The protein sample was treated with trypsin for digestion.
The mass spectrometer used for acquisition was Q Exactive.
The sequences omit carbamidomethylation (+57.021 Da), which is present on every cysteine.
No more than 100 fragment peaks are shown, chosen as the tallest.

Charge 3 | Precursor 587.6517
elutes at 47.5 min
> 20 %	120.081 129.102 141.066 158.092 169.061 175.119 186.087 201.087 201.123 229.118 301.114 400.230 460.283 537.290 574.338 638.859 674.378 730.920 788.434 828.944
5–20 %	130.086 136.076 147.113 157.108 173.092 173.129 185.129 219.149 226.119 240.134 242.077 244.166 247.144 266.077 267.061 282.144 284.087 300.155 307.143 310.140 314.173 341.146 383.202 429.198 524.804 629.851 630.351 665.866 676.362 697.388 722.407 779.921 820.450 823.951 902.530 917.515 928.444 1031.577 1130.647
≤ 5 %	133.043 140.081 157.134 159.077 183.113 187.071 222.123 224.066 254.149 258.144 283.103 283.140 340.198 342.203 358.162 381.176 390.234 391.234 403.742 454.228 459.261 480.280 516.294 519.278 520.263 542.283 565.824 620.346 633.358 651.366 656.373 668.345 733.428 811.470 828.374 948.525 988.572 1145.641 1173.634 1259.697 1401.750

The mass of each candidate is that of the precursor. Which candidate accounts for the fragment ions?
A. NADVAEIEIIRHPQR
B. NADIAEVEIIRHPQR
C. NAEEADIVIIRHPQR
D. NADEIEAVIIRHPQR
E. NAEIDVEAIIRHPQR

Answer: B

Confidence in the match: very strong
Fragment assignments: [(157.108, "y_1-H2O+"), (157.134, "int(IA-CO)"), (158.092, "a_2+"), (159.077, "int(AD-CO)"), (169.061, "b_2-NH3+"), (173.092, "int(AE-CO)"), (175.119, "y_1+"), (185.129, "int(IA)"), (186.087, "b_2+"), (187.071, "int(AD)"), (201.087, "int(AE)"), (201.123, "int(DI-CO)"), (226.119, "int(PQ)"), (229.118, "int(DI)"), (283.103, "b_3-H2O+"), (284.087, "b_3-NH3+"), (300.155, "int(ADI)"), (301.114, "b_3+"), (314.173, "int(IAE)"), (342.203, "int(VEI)"), (358.162, "int(EVE)"), (383.202, "y_3-NH3+"), (400.230, "y_3+"), (403.742, "y_6++"), (429.198, "int(DIAE)"), (460.283, "y_7++"), (516.294, "y_8-NH3++"), (519.278, "y_4-H2O+"), (520.263, "y_4-NH3+"), (524.804, "y_8++"), (537.290, "y_4+"), (565.824, "y_9-NH3++"), (574.338, "y_9++"), (629.851, "y_10-H2O++"), (630.351, "y_10-NH3++"), (638.859, "y_10++"), (665.866, "y_11-NH3++"), (674.378, "y_11++"), (676.362, "y_5-NH3+"), (722.407, "y_12-NH3++"), (730.920, "y_12++"), (779.921, "y_13-NH3++"), (788.434, "y_13++"), (823.951, "y_14++"), (902.530, "y_7-NH3+"), (1031.577, "y_8-NH3+"), (1130.647, "y_9-NH3+"), (1259.697, "y_10-NH3+")]